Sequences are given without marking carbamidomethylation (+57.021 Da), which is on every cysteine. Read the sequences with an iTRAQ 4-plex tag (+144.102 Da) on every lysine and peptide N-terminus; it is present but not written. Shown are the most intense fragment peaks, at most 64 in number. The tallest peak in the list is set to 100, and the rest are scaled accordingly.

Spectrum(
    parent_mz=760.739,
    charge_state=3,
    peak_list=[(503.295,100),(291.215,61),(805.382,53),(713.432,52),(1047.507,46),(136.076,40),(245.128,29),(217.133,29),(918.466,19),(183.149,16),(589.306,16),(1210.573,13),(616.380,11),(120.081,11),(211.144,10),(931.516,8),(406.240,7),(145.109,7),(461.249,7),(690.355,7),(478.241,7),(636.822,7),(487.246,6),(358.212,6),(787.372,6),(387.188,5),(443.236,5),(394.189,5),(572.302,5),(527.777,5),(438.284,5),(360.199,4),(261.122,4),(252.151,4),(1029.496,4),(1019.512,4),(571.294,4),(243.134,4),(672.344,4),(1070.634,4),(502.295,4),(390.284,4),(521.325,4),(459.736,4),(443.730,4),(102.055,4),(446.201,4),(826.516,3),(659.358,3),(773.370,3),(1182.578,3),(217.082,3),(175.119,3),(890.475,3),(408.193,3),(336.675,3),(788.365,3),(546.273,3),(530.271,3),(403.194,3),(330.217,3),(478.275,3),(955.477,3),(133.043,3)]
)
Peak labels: y1 291.215 | y2 406.240 | y3 503.295 | y3^2 252.151 | y4 616.380 | y5 713.432 | y6 826.516 | y8 1070.634 | b3 360.199 | b4 461.249 | b5 589.306 | b6 690.355 | b7 805.382 | b8 918.466 | b9 1047.507 | b10 1210.573 | b4-H2O 443.236 | b5-H2O 571.294 | b6-H2O 672.344 | b7-H2O 787.372 | b9-H2O 1029.496 | a8 890.475 | a9 1019.512 | a10 1182.578 | int IP-CO 183.149 | int IP 211.144 | int TD 217.082 | int PF-CO 217.133 | int LE 243.134 | int PF 245.128 | int YP 261.122 | int PFI 358.212 | int YPF 408.193 | imm(E) 102.055 | imm(F) 120.081 | imm(Y) 136.076 | cleaved tag 145.109
Best candidate: SAGTQTDLEYPFIPLPDK
Confidence in the match: high, 99%
Modified residues: only the fixed ones
Calculated mass: 2279.1929 Da
Intensity explained: 85%
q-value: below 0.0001
Neutral mass: 2279.195 Da
Order not fixed by the main ion series: S1-G3, P11-F12

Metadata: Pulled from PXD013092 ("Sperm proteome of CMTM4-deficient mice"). Sample from Mus musculus. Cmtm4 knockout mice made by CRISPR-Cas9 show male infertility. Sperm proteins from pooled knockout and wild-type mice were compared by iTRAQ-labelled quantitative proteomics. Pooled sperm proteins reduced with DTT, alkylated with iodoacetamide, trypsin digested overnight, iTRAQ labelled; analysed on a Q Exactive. Sample details: material: sperm; itraq mix: Cmtm4 knockout and wild type. Cleavage enzyme: trypsin. Spectra were acquired on Q Exactive.